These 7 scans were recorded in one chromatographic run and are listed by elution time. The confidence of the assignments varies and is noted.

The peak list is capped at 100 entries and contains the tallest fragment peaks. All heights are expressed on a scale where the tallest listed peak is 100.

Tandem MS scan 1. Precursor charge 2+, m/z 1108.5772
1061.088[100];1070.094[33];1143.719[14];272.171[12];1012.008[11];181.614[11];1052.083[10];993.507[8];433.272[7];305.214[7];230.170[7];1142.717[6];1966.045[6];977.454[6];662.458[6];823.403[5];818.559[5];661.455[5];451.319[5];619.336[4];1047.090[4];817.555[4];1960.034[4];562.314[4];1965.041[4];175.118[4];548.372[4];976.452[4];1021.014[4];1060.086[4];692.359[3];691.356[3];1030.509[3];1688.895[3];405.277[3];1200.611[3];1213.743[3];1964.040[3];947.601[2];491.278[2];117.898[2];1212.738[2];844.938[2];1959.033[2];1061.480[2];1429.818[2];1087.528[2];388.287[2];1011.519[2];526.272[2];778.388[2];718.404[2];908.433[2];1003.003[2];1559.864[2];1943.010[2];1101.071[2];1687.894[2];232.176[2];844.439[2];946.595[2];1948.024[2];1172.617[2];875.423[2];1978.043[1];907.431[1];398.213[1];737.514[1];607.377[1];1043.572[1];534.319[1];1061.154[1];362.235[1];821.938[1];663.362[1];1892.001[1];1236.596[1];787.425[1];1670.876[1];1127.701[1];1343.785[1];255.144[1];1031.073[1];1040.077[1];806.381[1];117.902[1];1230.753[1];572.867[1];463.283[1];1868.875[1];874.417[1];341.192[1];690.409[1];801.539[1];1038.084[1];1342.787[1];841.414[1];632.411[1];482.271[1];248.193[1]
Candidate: (tmtpro)-QEESES(ph)PVERPLK(tmtpro)
Match confidence: good, 90%
Species: Homo sapiens | Order not fixed by the main ion series: P7-V8, P11-L12
Assigned peaks:
433.272  b1
305.214  cleaved tag
1142.717  y7
661.455  y3
451.319  y1
817.555  y4
562.314  b2
976.452  b6-H3PO4
691.356  b3
405.277  a1
778.388  b4
946.595  y5
907.431  b5
534.319  a2
663.362  a3
874.417  b12-H2O++

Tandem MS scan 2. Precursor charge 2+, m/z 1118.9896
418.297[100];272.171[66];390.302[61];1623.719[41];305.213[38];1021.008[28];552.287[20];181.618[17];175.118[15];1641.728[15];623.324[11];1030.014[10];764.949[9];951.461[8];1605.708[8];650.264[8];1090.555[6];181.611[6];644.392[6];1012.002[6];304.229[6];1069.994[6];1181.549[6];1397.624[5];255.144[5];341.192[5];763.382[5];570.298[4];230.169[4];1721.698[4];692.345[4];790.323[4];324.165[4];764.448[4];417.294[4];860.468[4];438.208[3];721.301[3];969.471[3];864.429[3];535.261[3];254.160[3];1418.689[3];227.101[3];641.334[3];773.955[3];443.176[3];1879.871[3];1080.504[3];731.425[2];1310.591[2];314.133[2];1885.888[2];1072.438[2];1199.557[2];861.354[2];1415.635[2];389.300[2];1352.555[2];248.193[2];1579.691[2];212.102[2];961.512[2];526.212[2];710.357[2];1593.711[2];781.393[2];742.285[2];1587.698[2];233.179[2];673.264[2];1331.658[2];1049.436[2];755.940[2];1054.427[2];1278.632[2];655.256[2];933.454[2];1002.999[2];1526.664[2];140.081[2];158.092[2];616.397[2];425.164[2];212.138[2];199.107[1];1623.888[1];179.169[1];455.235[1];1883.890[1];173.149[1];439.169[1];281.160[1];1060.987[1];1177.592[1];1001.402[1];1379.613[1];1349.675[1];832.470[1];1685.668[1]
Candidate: (tmtpro)-IPESETESTAS(ph)APNS(ph)PR
Match confidence: fair, 70%
Could also be: (tmtpro)-IPESETEST(ph)ASAPNS(ph)PR [speculative, 20%]
These differ only in where the modification sits.
Species: Homo sapiens
Assigned peaks, taking the likeliest candidate:
418.297  b1
272.171  y2
390.302  a1
305.213  cleaved tag
552.287  y5-H3PO4
175.118  y1
623.324  y6-H3PO4
650.264  y5
1090.555  b7
644.392  b3
1069.994  precursor-H3PO4++
255.144  y2-NH3
341.192  y3-H3PO4
1721.698  y16-H3PO4
790.323  y7-H3PO4
860.468  b5
721.301  y6
254.160  y2-H2O
1418.689  b11-H3PO4
227.101  internal PE
443.176  internal PESE
731.425  b4
314.133  internal PES
861.354  y8-H3PO4
212.102  internal PN
961.512  b6
1587.698  b12
673.264  internal PESETE
1331.658  b10-H2O
1049.436  y10-H3PO4
1278.632  b9
158.092  y1-NH3
616.397  a3
199.107  internal PE-CO
455.235  y4-H3PO4
439.169  y3
1177.592  b8
1349.675  b10
832.470  a5

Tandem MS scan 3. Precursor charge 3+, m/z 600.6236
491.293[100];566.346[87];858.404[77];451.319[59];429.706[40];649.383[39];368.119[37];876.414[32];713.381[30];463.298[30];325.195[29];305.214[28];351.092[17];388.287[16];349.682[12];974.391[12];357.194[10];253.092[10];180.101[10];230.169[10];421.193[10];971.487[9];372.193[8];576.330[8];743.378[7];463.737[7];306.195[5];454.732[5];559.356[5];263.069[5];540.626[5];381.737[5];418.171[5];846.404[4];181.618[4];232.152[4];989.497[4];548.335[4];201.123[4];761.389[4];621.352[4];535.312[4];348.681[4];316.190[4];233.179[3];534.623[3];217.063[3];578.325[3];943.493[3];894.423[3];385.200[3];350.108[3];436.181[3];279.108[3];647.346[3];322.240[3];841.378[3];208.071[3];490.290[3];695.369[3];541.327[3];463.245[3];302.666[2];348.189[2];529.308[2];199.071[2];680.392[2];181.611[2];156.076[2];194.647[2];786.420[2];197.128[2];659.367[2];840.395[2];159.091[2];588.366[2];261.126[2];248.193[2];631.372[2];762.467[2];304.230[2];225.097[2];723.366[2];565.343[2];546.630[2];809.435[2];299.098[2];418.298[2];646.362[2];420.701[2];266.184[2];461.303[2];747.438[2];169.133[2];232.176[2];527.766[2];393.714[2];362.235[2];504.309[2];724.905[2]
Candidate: (tmtpro)-WSS(ph)NDLM(ox)DK(tmtpro)
Match confidence: good, 95%
Species: Homo sapiens | Order not fixed by the main ion series: S3-D5
Assigned peaks:
491.293  b1
566.346  y2
451.319  y1
649.383  y3-CH4SO
876.414  b5-H3PO4
713.381  y3
463.298  a1
325.195  y3-CH4SO++
305.214  cleaved tag
974.391  b5
357.194  y3++
263.069  internal M(ox)D
989.497  b6-H3PO4
548.335  y2-H2O
761.389  b4-H3PO4
348.681  y3-NH3++
578.325  b2
647.346  b3-H3PO4
695.369  y3-H2O
348.189  y3-H2O++
159.091  imm W
261.126  internal LM(ox)
762.467  y4-CH4SO
809.435  y4-NH3

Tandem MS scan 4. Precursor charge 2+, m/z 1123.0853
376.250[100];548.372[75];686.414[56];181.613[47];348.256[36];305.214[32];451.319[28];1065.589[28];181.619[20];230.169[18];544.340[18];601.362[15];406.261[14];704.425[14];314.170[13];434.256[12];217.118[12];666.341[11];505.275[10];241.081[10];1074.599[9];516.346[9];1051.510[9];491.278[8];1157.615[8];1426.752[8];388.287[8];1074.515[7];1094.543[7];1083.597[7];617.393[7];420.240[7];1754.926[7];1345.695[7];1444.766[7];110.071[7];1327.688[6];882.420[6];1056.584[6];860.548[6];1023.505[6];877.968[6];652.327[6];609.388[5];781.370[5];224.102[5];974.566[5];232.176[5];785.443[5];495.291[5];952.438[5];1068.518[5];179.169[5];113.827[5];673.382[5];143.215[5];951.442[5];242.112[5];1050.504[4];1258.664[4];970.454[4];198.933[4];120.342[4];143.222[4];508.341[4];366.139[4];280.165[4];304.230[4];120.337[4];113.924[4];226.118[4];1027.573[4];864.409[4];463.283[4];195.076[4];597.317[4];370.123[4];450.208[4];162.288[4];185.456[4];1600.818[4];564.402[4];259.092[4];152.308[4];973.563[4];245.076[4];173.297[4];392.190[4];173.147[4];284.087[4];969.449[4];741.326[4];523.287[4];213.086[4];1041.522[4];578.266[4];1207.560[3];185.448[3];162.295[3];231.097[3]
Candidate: (tmtpro)-APAGPSLEETSVSS(ph)PK(tmtpro)
Match confidence: good, 90%
Could also be: (tmtpro)-APAGPSLEETSVS(ph)SPK(tmtpro) [speculative, 5%]
These differ only in where the modification sits.
Species: Homo sapiens | Order not fixed by the main ion series: P2-A3, P5-S6, L7-E8, E9-S14
Assigned peaks, taking the likeliest candidate:
376.250  b1
548.372  y2
348.256  a1
305.214  cleaved tag
451.319  y1
544.340  b3
601.362  b4
704.425  y4-H3PO4
516.346  a3
617.393  y3-H3PO4
224.102  internal GPS-H2O
785.443  b6
242.112  internal GPS
226.118  internal PAG
1027.573  b8
523.287  internal PAGPSL

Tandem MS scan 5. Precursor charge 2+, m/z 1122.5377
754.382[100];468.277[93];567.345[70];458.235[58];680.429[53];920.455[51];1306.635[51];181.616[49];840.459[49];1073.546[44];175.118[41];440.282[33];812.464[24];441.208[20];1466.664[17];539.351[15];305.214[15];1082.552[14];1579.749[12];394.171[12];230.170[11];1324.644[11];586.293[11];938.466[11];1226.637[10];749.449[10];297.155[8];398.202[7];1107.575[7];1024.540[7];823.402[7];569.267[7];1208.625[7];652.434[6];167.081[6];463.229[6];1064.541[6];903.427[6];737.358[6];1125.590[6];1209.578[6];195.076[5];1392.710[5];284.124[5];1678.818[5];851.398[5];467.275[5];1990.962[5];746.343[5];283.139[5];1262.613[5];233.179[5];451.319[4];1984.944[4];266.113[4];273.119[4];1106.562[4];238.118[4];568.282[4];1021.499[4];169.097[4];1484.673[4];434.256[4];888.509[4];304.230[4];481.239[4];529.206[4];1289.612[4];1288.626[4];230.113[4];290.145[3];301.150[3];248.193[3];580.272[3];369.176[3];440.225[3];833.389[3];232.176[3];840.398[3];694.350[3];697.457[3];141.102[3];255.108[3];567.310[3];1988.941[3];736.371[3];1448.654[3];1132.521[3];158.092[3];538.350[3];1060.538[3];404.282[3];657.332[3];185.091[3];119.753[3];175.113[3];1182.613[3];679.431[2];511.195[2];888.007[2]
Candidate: (tmtpro)-YVLC(cam)PSTTPS(ph)PAQPADR
Match confidence: firm, 99%
Species: Homo sapiens | Order not fixed by the main ion series: P5-S6, P9-S10, P14-A15
Assigned peaks:
754.382  y7
468.277  b1
567.345  b2
458.235  y4
680.429  b3
920.455  y9-H3PO4
1306.635  y13-H3PO4
840.459  b4
1073.546  precursor-H3PO4++
175.118  y1
440.282  a1
812.464  a4
441.208  y4-NH3
1466.664  y14-H3PO4
539.351  a2
305.214  cleaved tag
1579.749  y15-H3PO4
586.293  y5
1226.637  b8
297.155  internal PAQ
1107.575  b7-H2O
1024.540  b6
823.402  y8-H3PO4
569.267  y5-NH3
1208.625  b8-H2O
652.434  a3
167.081  internal PS-H2O
737.358  y7-NH3
1125.590  b7
1209.578  y12-H3PO4
1392.710  b10-H3PO4
284.124  internal PAD
1678.818  y16-H3PO4
273.119  y2-NH3
568.282  y5-H2O
1021.499  y10-H3PO4
169.097  internal PA
290.145  y2
580.272  internal PAQPAD
440.225  y4-H2O
141.102  internal PA-CO
736.371  y7-H2O
158.092  y1-NH3
657.332  y6
185.091  internal PS

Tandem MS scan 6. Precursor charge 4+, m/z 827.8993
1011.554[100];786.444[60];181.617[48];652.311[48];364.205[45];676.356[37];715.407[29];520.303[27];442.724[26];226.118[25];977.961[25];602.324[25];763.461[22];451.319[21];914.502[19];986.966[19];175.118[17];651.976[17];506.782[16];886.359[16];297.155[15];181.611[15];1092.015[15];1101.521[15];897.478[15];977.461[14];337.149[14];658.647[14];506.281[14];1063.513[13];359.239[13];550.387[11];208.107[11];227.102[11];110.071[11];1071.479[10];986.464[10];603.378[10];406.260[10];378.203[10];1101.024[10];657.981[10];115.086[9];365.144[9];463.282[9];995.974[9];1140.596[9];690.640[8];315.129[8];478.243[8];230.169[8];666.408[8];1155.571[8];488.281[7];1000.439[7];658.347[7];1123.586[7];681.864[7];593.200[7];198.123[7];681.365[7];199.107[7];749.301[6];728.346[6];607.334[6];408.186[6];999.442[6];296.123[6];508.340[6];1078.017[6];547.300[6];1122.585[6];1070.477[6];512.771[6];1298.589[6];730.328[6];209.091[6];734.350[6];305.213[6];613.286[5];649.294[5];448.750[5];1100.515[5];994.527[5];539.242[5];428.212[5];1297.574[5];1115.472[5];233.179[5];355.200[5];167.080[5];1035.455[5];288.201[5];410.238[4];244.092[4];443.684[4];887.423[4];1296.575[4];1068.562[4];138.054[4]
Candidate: (tmtpro)-TGGSS(ph)PEALHRPYGC(cam)DVEPQALNEAIR
Match confidence: firm, 98%
Species: Homo sapiens | Order not fixed by the main ion series: S5-D16
Assigned peaks:
1011.554  y9
786.444  y7
676.356  b5-H3PO4
715.407  y6
520.303  b3
226.118  internal PQ
602.324  y5
914.502  y8
986.966  b16-H3PO4++ 13C
175.118  y1
506.782  y9++ 13C
297.155  internal PQA
1101.521  b18-H3PO4++ 13C2
897.478  y8-NH3
506.281  y9++
359.239  y3
227.102  internal PE
110.071  imm H
986.464  b16-H3PO4++
406.260  b1
1101.024  b18-H3PO4++ 13C
463.282  b2
1140.596  y10
690.640  b16+++
315.129  internal NEA
488.281  y4
1123.586  y10-H2O 13C
593.200  internal PYGC(cam)D
198.123  internal PQ-CO
199.107  internal PE-CO
607.334  b4
1122.585  y10-H2O
209.091  internal PE-H2O
305.213  cleaved tag
448.750  y8-H2O++
1100.515  b18-H3PO4++
994.527  y9-NH3
428.212  internal ALNE
1297.574  b21++
1035.455  b16++
288.201  y2
410.238  internal PQAL
244.092  internal NE

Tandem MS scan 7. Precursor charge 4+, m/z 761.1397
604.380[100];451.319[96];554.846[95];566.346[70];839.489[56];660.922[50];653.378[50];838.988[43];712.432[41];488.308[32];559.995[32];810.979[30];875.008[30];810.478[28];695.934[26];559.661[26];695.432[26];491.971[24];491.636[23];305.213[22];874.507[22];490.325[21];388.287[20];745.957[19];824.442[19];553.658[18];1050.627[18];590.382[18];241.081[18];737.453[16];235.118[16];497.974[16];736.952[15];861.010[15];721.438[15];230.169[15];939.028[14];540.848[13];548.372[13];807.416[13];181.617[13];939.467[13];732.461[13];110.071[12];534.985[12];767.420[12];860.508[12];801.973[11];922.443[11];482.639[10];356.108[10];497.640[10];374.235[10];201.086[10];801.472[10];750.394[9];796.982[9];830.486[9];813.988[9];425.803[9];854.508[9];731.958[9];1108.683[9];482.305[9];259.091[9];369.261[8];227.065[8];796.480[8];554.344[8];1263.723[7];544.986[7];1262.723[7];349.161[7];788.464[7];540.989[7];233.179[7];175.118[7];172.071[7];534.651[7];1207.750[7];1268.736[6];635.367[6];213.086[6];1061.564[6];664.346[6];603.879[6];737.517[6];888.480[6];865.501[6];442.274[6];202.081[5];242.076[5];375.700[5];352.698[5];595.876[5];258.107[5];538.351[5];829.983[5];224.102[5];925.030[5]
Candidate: (tmtpro)-K(tmtpro)LEEVLS(ph)TEGAEENGNSDK(tmtpro)
Match confidence: good, 85%
Could also be: (tmtpro)-K(tmtpro)LEEVLST(ph)EGAEENGNSDK(tmtpro) [speculative, 5%]
These differ only in where the modification sits.
Species: Homo sapiens | Order not fixed by the main ion series: S7-N14
Assigned peaks, taking the likeliest candidate:
604.380  b5++
451.319  y1
554.846  b4++
566.346  y2
839.489  b10-H3PO4++ 13C
660.922  b6++
653.378  y3
838.988  b10-H3PO4++
810.979  b9-H3PO4++ 13C
875.008  b11-H3PO4++ 13C
810.478  b9-H3PO4++
695.934  b7-H3PO4++ 13C
695.432  b7-H3PO4++
305.213  cleaved tag
874.507  b11-H3PO4++
490.325  b3++
745.957  b8-H3PO4++
824.442  y5
241.081  internal EE-H2O
939.028  b12-H3PO4++
807.416  y5-NH3
767.420  y4
201.086  internal AE
750.394  y4-NH3
425.803  b2++
1108.683  b4
259.091  internal EE
369.261  b1++
172.071  internal NG
1207.750  b5
635.367  y3-H2O
737.517  b1
202.081  internal NS
375.700  y4-NH3++
258.107  internal EGA

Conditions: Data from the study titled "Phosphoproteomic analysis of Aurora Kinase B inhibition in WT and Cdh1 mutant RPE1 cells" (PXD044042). Sample organism: Homo sapiens. Recorded for this sample: strain: RPE1; material: cells; tmt mix: wild type and Cdh1 mutant, barasertib and untreated. Digestion was done with trypsin. Fragmentation was carried out by HCD, with Orbitrap Eclipse as the instrument.